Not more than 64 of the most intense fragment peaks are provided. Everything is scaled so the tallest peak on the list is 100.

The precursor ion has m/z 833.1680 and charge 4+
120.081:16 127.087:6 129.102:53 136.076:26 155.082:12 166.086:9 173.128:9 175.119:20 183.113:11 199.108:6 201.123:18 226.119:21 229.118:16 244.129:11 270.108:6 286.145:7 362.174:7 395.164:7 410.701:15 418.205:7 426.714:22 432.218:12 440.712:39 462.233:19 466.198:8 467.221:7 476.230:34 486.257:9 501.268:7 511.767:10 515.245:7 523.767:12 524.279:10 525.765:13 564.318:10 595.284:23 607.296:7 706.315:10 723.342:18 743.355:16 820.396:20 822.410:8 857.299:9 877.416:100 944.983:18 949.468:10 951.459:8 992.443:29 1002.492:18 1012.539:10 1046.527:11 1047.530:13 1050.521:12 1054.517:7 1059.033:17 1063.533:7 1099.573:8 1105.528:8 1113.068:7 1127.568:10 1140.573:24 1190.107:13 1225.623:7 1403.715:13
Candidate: LDKEAADHAVYIDTSRPGVSVIDGPQYEQR (0.99)
Elemental formula: C144H225N41O50
Monoisotopic mass: 3328.6324 Da
Explained intensity: 67%
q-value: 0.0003
Precursor neutral mass: 3328.643 Da
Fragment ions: int PG-CO 127.087, Imm-Y 136.076, int PG 155.082, y1 175.119, a2 201.123, int PQ 226.119, b2 229.118, int DK 244.129, int DGP 270.108, y5++ 362.174, y6++ 410.701, y3 432.218, b8++ 440.712, b9-H2O++ 467.221, b9++ 476.230, b4 486.257, b10++ 525.765, y4 595.284, b11++ 607.296, y5-NH3 706.315, y5 723.342, b7 743.355, y6 820.396, y7 877.416, y17++ 944.983, b9 951.459, y8 992.443, y18++ 1002.492, b10 1050.521, b20-H2O++ 1054.517, y19++ 1059.033, b20++ 1063.533, y9 1105.528, b21++ 1113.068, y20++ 1140.573, y21++ 1190.107, y22++ 1225.623

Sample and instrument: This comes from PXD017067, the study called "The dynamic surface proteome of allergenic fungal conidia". Experimental condition: organism: Alternaria alternata; material: resting conidia. Digestion of the proteins employed trypsin. These spectra were measured on Q Exactive.